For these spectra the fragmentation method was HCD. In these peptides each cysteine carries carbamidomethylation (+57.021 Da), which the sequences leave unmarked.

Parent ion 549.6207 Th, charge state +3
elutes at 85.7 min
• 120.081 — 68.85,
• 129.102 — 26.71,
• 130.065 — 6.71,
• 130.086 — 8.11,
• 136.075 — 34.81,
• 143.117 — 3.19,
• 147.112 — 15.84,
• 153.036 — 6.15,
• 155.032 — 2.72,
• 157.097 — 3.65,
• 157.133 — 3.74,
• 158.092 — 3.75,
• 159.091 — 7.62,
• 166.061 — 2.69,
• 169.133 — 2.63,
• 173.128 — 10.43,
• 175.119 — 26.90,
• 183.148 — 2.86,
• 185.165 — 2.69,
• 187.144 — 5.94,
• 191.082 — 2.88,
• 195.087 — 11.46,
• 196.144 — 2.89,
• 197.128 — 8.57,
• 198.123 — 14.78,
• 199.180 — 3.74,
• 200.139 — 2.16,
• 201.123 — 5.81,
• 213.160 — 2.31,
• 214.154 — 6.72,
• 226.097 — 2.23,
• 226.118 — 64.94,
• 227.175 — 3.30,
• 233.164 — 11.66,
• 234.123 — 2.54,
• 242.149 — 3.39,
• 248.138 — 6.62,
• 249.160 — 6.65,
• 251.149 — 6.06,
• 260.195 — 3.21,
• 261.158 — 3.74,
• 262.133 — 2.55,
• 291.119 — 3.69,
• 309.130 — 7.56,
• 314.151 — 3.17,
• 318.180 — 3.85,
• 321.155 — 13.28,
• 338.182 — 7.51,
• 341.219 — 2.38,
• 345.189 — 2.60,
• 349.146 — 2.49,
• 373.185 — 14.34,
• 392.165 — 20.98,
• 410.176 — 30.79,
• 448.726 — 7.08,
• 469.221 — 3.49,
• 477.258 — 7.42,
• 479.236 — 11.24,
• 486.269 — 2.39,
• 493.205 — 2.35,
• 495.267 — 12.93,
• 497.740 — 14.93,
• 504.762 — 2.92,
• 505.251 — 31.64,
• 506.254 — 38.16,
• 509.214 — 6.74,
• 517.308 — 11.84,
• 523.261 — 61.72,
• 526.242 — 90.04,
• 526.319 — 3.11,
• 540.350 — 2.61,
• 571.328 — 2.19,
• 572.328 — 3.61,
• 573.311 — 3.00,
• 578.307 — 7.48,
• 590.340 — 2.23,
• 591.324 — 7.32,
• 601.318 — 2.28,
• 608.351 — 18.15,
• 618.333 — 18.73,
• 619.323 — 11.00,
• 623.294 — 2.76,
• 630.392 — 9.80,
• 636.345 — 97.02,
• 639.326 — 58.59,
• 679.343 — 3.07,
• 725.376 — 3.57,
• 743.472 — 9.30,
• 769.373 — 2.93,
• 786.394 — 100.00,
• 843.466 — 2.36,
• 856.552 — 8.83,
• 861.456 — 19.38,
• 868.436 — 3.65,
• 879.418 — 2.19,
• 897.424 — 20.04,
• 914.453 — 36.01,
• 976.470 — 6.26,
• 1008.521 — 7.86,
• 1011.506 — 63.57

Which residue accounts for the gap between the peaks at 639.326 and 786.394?
The spacing comes out at 147.068. That corresponds to phenylalanine (F), residue mass 147.068.

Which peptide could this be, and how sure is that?
HGNTLLPQFLGMYR
How sure: 99%

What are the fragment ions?
Imm-F	120.081
Imm-Y	136.075
y1-NH3+	158.092
y1+	175.119
b2+	195.087
int(PQ-CO)	198.123
int(LL-CO)	199.180
int(PQ)	226.118
int(LL)	227.175
int(FL-CO)	233.164
int(FL)	261.158
b5++	262.133
b3-H2O+	291.119
b3+	309.130
int(FLG)	318.180
y2-NH3+	321.155
y2+	338.182
int(PQF)	373.185
b4-H2O+	392.165
b4+	410.176
y3+	469.221
int(LPQF)	486.269
a5+	495.267
y8-NH3++	497.740
b9++	504.762
b5-H2O+	505.251
y8++	506.254
y4-NH3+	509.214
b5+	523.261
y4+	526.242
a6+	608.351
b6-H2O+	618.333
b6-NH3+	619.323
b6+	636.345
y5+	639.326
y6-NH3+	769.373
y6+	786.394
b8+	861.456
y7-NH3+	897.424
y7+	914.453
b9+	1008.521
y8+	1011.506

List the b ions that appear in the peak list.
b2, b3, b4, b5, b6, b8 and b9.

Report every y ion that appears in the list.
y1, y2, y3, y4, y5, y6, y7 and y8.

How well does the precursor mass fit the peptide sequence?
Since the calculated m/z is 549.6206, the error works out to +0.2 ppm.

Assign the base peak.
m/z 786.394 is due to y6+, that is, the last 6 residues (FLGMYR), charge 1+.